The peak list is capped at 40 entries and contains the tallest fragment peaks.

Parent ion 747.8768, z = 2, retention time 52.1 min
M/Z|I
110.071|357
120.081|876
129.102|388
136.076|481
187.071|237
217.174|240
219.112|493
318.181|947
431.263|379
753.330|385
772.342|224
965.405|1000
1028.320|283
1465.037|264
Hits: {"AFVIVPDFNDMAR": "90%"}
Mods: none; Formula: C68H103N17O19S; Monoisotopic mass: 1493.7337 Da; Mass error: +3.6 ppm; Explained intensity: 62%; Cleavages seen: 5 of 12; Neutral mass: 1493.739 Da; Stretches of unproven order: A1-F2, P6-D7, F8-R13
What each peak is: 753.330 y6, 965.405 y8 +PD, 219.112 b2 +AF, 318.181 b3 +V, 431.263 b4 +I, 120.081 Imm-F

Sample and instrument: Sample details: organism: Helicobacter pylori. Proteins were proteolysed with trypsin.